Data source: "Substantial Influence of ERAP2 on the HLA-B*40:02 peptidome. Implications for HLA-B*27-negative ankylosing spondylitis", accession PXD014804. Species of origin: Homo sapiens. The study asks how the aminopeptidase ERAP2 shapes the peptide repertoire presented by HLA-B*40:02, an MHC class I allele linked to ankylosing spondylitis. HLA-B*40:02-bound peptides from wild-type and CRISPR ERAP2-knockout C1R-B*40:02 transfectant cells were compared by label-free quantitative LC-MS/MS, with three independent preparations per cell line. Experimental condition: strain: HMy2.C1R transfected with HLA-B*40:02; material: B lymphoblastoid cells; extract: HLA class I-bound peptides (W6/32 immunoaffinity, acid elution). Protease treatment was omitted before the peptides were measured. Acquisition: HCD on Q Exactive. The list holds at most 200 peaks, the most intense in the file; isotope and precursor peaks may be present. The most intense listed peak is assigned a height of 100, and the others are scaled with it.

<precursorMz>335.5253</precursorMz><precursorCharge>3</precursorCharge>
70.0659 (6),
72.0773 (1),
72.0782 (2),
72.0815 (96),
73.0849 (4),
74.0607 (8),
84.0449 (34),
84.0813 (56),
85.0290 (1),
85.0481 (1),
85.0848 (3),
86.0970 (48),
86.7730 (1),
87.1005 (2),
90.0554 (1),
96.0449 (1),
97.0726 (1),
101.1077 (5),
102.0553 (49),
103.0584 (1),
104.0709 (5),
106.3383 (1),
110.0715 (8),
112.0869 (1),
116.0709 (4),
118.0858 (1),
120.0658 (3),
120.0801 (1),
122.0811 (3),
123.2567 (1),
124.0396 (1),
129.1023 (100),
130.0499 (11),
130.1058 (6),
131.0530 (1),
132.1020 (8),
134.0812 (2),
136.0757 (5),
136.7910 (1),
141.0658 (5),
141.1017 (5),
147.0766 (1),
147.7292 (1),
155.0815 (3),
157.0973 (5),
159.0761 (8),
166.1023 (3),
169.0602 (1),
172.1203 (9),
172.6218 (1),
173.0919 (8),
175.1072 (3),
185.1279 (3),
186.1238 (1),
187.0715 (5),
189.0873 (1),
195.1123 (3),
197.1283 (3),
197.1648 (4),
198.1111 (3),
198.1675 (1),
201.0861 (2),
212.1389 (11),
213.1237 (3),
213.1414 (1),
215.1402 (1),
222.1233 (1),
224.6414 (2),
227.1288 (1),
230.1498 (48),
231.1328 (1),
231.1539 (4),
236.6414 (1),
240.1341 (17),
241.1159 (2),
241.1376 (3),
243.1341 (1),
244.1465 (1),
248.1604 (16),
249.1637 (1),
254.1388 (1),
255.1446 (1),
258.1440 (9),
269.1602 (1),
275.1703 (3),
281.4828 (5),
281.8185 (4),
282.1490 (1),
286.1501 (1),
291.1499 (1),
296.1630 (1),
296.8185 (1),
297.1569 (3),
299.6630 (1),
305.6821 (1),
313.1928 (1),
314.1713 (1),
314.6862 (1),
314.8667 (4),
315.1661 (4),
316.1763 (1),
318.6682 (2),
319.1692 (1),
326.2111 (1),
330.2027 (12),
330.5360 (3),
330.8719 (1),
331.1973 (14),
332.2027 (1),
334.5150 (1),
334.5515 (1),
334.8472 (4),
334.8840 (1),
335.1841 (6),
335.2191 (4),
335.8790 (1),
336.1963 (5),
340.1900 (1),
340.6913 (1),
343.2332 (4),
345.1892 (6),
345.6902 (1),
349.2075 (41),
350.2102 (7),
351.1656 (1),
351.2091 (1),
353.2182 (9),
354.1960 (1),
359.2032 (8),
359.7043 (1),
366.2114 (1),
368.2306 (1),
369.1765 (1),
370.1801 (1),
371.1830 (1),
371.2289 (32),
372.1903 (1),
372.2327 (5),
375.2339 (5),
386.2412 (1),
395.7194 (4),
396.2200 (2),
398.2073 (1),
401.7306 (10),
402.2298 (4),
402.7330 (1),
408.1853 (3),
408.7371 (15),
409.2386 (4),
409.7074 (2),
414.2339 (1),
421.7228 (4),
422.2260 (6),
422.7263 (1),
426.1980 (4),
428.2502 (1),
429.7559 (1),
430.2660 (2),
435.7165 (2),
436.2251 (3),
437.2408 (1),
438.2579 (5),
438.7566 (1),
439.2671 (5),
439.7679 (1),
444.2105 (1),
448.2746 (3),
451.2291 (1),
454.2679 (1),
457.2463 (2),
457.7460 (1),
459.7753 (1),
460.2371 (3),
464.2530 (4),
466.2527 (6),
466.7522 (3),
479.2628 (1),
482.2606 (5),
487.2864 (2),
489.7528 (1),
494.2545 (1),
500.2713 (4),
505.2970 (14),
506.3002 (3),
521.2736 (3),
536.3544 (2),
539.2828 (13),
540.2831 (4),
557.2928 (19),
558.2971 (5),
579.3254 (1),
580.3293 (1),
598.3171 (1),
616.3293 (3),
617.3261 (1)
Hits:
1. KEIEGVTKT (99%)
Mods: none; Elemental formula: C43H77N11O16; Calculated mass: 1003.5550 Da; Explained intensity: 68%; Backbone bonds with an ion: 7 of 8; From protein: Exocyst complex component 4 (EXOC4, Q96A65); Position in protein: 546-554; Precursor neutral mass: 1003.554 Da; Order not fixed by the main ion series: K1-E2
Annotation:
* 72.08 = immonium V
* 73.08 = immonium V 13C
* 74.06 = immonium T
* 84.04 = immonium E-H2O
* 84.08 = immonium K-NH3
* 85.05 = immonium E-H2O 13C
* 85.08 = immonium K-NH3 13C
* 86.10 = immonium L/I
* 87.10 = immonium L/I 13C
* 101.11 = a1
* 102.06 = y1-H2O
* 103.06 = y1-H2O 13C
* 116.07 = y2-NH3²⁺
* 120.07 = y1
* 129.10 = internal GV-CO
* 130.11 = internal GV-CO 13C
* 157.10 = internal GV
* 159.08 = internal EG-CO
* 166.10 = y3-H2O²⁺
* 169.06 = internal EG-H2O
* 175.11 = y3²⁺
* 187.07 = internal EG
* 215.14 = internal EI-CO
* 224.64 = y4²⁺
* 230.15 = a2
* 231.13 = y2-NH3
* 231.15 = a2 13C
* 240.13 = b2-H2O
* 241.12 = b2-NH3
* 241.14 = b2-H2O 13C
* 243.13 = internal EI
* 244.15 = y5-H2O²⁺
* 248.16 = y2
* 249.16 = y2 13C
* 258.14 = b2
* 331.20 = y3-H2O
* 332.20 = y3-H2O 13C
* 343.23 = a3
* 349.21 = y3
* 350.21 = y3 13C
* 353.22 = b3-H2O
* 371.23 = b3
* 372.23 = b3 13C
* 386.24 = internal GVTK
* 430.27 = y4-H2O
* 448.27 = y4
* 482.26 = b4-H2O
* 487.29 = y5-H2O
* 500.27 = b4
* 505.30 = y5
* 506.30 = y5 13C
* 539.28 = b5-H2O
* 540.28 = b5-H2O 13C
* 557.29 = b5
* 558.30 = b5 13C
* 616.33 = y6-H2O